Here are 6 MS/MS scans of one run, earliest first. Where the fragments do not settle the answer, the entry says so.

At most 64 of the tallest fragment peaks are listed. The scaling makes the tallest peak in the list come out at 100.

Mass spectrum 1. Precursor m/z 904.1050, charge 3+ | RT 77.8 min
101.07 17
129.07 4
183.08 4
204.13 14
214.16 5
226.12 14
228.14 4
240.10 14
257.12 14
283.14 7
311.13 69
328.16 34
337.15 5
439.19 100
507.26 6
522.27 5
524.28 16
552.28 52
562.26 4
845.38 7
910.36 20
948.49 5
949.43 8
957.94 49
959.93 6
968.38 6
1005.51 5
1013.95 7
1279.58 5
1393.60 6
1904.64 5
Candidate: QAQQIVQPQGPAAGGPSK[+57.0215]PGC[+57.0215]YDNGK (unlikely)
Fragment ions:
  204.13 y(2)
  910.36 y(8)
  1279.58 y(11)
  1393.60 y(13)
  845.38 y(17)++
  957.94 y(19)++
  328.16 b(3)
  949.43 y(19)-NH3++
  183.08 b(2)-NH3
  311.13 b(3)-NH3
  439.19 b(4)-NH3
  552.28 b(5)-NH3
  101.07 a(1)
  129.07 internal AG
  226.12 internal QP
  228.14 internal VQ
  257.12 internal QQ
  283.14 internal PQG
  522.27 internal PQGPAA
  524.28 internal PSK[+57.0215]PG

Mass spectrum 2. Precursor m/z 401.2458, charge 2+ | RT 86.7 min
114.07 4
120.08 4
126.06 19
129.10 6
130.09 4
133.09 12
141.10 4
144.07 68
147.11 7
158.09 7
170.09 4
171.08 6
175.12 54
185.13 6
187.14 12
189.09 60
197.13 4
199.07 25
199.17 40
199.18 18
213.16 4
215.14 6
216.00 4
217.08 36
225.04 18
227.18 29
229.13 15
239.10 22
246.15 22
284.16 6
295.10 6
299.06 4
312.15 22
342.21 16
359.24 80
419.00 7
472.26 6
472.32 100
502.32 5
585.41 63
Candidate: DTLLIAR (confident)
Fragment ions:
  175.12 y(1)
  246.15 y(2)
  359.24 y(3)
  472.32 y(4)
  585.41 y(5)
  217.08 b(2)
  158.09 y(1)-NH3
  229.13 y(2)-NH3
  342.21 y(3)-NH3
  199.07 b(2)-H2O
  312.15 b(3)-H2O
  189.09 a(2)
  185.13 internal IA
  187.14 internal TL-CO
  197.13 internal TL-H2O
  215.14 internal TL
  227.18 internal LL

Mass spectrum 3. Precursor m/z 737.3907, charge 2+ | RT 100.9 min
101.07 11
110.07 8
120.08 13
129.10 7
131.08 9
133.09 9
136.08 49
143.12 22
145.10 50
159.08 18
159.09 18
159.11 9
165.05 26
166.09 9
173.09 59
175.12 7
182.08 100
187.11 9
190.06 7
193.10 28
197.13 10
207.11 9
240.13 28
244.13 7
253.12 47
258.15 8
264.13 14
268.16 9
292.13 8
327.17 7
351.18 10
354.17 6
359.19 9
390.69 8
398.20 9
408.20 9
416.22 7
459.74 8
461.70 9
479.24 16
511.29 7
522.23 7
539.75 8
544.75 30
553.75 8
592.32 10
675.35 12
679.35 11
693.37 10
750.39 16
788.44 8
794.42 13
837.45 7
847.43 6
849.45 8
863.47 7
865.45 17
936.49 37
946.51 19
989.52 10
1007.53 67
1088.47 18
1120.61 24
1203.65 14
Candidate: ASVGTLGAHAAAITAY (confident)
Fragment ions:
  182.08 y(1)
  253.12 y(2)
  354.17 y(3)
  159.08 b(2)
  258.15 b(3)
  416.22 b(5)
  794.42 b(9)
  865.45 b(10)
  936.49 b(11)
  1007.53 b(12)
  1120.61 b(13)
  240.13 b(3)-H2O
  398.20 b(5)-H2O
  511.29 b(6)-H2O
  459.74 b(11)-H2O++
  989.52 b(12)-H2O
  1203.65 b(14)-H2O
  131.08 a(2)
  145.10 internal TA-CO
  159.11 internal SV-CO
  173.09 internal TA
  187.11 internal SV
  244.13 internal SVG
  351.18 internal AHAA
  110.07 imm(H)
  136.08 imm(Y)

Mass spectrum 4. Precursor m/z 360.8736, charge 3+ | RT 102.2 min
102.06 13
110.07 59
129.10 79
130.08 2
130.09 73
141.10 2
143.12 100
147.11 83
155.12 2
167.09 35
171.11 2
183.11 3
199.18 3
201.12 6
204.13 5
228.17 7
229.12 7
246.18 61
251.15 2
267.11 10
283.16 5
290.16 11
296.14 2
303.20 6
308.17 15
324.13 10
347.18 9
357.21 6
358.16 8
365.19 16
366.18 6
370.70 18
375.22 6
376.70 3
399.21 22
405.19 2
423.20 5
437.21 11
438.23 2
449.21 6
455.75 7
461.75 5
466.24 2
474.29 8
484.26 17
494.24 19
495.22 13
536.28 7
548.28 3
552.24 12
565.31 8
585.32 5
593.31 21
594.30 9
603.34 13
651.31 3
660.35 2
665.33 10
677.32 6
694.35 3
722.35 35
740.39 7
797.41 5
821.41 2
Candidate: IGLH[+57.0215]EVEVK (likely)
Fragment ions:
  147.11 y(1)
  246.18 y(2)
  375.22 y(3)
  474.29 y(4)
  603.34 y(5)
  399.21 y(6)++
  455.75 y(7)++
  484.26 y(8)++
  171.11 b(2)
  129.10 y(1)-H2O
  130.09 y(1)-NH3
  228.17 y(2)-H2O
  357.21 y(3)-H2O
  585.32 y(5)-H2O
  143.12 a(2)
  201.12 internal EV-CO
  229.12 internal EV
  296.14 internal H[+57.0215]E-CO
  308.17 internal LH[+57.0215]
  324.13 internal H[+57.0215]E
  358.16 internal EVE
  365.19 internal GLH[+57.0215]
  405.19 internal H[+57.0215]EV-H2O
  423.20 internal H[+57.0215]EV
  437.21 internal LH[+57.0215]E
  494.24 internal GLH[+57.0215]E
  536.28 internal LH[+57.0215]EV
  552.24 internal H[+57.0215]EVE
  102.06 imm(E)
  110.07 imm(H)

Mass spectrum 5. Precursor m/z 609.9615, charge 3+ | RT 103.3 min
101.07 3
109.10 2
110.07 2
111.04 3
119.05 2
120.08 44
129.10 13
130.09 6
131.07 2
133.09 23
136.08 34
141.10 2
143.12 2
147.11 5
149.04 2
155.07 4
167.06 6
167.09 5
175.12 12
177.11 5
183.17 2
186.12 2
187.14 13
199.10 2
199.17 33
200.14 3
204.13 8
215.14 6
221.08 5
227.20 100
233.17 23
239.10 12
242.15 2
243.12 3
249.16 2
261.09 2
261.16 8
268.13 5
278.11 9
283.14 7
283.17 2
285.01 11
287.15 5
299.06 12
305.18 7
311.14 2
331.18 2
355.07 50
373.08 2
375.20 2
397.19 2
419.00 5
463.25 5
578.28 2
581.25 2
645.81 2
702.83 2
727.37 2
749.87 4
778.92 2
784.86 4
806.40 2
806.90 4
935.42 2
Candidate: IFYNLQNH[+57.0215]YDGTTGK (likely)
Fragment ions:
  147.11 y(1)
  204.13 y(2)
  305.18 y(3)
  463.25 y(5)
  578.28 y(6)
  935.42 y(8)
  645.81 y(11)++
  702.83 y(12)++
  261.16 b(2)
  129.10 y(1)-H2O
  130.09 y(1)-NH3
  186.12 y(2)-H2O
  233.17 a(2)
  101.07 imm(Q)
  110.07 imm(H)
  120.08 imm(F)
  136.08 imm(Y)

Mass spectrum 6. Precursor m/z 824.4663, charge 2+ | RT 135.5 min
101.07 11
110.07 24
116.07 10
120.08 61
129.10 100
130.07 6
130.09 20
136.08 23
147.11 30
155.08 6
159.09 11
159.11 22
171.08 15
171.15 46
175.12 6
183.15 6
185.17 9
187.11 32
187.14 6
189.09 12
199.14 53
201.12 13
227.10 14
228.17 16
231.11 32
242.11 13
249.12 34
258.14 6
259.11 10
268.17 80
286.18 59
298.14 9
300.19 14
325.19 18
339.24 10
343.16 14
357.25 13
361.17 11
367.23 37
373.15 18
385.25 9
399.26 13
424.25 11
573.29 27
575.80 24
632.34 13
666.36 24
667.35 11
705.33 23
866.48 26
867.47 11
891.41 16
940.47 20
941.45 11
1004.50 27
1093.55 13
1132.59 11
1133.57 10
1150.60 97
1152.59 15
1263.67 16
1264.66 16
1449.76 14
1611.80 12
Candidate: VVSVLPIGH[+57.0215]QDWLK (unlikely); else VVSVLPIGHQD[+57.0215]WLK (unlikely)
Too few site-determining ions to place the modification firmly.
Fragment ions for the leading candidate:
  147.11 y(1)
  940.47 y(7)
  1150.60 y(9)
  575.80 y(9)++
  632.34 y(10)++
  199.14 b(2)
  286.18 b(3)
  385.25 b(4)
  129.10 y(1)-H2O
  130.09 y(1)-NH3
  1132.59 y(9)-H2O
  1133.57 y(9)-NH3
  268.17 b(3)-H2O
  367.23 b(4)-H2O
  171.15 a(2)
  357.25 a(4)
  159.11 internal VS-CO
  187.11 internal VS
  300.19 internal SVL
  399.26 internal VSVL
  705.33 internal PIGH[+57.0215]QD
  101.07 imm(Q)
  110.07 imm(H)
  159.09 imm(W)

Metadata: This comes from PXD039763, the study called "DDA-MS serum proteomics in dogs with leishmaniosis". This one is from Canis lupus familiaris. The protease here was trypsin. The mass spectrometer was Q Exactive.